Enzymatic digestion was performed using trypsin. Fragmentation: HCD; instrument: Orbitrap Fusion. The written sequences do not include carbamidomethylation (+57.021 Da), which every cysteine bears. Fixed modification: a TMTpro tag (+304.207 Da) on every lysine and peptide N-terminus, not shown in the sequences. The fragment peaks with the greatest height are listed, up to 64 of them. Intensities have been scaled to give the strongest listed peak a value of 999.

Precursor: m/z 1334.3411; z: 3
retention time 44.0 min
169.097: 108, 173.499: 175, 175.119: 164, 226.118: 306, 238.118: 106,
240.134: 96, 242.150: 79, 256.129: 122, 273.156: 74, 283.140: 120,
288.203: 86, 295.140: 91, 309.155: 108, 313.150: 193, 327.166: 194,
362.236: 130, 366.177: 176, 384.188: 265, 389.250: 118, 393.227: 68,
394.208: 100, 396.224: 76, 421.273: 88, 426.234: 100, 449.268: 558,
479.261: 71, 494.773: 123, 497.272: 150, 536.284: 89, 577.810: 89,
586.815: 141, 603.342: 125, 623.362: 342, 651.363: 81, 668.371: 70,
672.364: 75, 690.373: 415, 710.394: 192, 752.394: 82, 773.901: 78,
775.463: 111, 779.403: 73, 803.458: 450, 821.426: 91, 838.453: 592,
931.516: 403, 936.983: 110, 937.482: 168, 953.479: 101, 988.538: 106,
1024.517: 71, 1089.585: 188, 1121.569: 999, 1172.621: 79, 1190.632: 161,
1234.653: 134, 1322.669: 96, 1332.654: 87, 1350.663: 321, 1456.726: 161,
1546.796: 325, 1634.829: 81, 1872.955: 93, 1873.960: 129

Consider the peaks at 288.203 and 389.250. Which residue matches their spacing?
Gap of 101.047 observed, consistent with residue mass 101.048 for threonine (T).

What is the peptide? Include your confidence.
GSPGSIQGTTCPGTQLGPQPAASPSQLPADQSPHTLR
Confidence in the match: high, 99%
Could also be: none

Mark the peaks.
169.097: internal-PA
175.119: y1
226.118: internal-PQ
238.118: internal-PGT-H2O
240.134: internal-PAA
242.150: internal-IQ
256.129: internal-PGT
283.140: internal-GPQ
288.203: y2
295.140: internal-PSQ-H2O
313.150: internal-PSQ
327.166: internal-PAAS
362.236: b1
384.188: internal-PGTQ
389.250: y3
394.208: internal-PQPA
396.224: internal-QLGP
421.273: a2
426.234: internal-PSQL
449.268: b2
497.272: internal-PGTQL
603.342: b4
623.362: y5
672.364: b5-H2O
690.373: b5
710.394: y6
773.901: y14^2
775.463: a6
803.458: b6
821.426: y7-NH3
838.453: y7
931.516: b7
936.983: y18^2
937.482: y18^2 isotope
953.479: y8
988.538: b8
1024.517: y9
1089.585: b9
1121.569: y10
1172.621: b10-H2O
1190.632: b10
1234.653: y11
1322.669: a11
1332.654: b11-H2O
1350.663: b11
1456.726: y28^2
1546.796: y14
1872.955: y18
1873.960: y18 isotope

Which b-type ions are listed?
b1, b2, b4, b5, b6, b7, b8, b9, b10 and b11.

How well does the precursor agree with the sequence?
By calculation the m/z is 1334.3417, which means an error of -0.5 ppm.

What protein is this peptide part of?
Rho GTPase-activating protein 44 (Arhgap44, F1LQX4), residues 605 to 641.

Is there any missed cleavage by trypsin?
No.